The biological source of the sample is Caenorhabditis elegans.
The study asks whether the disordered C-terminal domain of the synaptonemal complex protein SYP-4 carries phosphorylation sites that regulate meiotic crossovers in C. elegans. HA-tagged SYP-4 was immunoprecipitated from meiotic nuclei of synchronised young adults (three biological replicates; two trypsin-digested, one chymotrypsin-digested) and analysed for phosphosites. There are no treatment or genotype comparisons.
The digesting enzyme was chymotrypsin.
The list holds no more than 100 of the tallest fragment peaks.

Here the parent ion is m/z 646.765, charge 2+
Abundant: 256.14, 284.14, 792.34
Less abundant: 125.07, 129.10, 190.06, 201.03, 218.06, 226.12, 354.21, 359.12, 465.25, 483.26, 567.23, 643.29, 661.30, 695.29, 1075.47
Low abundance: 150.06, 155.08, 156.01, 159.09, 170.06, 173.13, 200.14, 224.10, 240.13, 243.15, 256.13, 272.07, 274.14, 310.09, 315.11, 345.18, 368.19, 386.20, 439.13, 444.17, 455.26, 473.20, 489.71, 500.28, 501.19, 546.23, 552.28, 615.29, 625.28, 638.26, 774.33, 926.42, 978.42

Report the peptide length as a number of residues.
11 residues long.

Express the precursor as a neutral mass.
1291.515 Da, which is the difference m/z − 1.00728 multiplied by 2.

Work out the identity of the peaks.
y1 +M (150.06); y2 +C[+57.0215] (310.09); y3 +E (439.13); y4 +K (567.23); y5 +A (638.26); y6 +G (695.29); y7 +P (792.34); y8 +W (978.42); y8++ (489.71); y9 +P (1075.47); b2 +GC[+57.0215] (218.06); b3 +P (315.11); b4 +W (501.19); y7-H2O (774.33); a2 (190.06); a4 (473.20); int. PG (155.08); int. AK (200.14); int. PGA (226.12); int. PW-CO (256.14); int. PW (284.14); int. PGAK (354.21); int. GAKE (386.20); int. C[+57.0215]PW (444.17); int. PGAKE (483.26); int. PGAKEC[+57.0215] (643.29); Imm-W (159.09)

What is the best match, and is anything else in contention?
  GC[+57.0215]PWPGAKEC[+57.0215]M: confident

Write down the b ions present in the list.
b2, b3 and b4.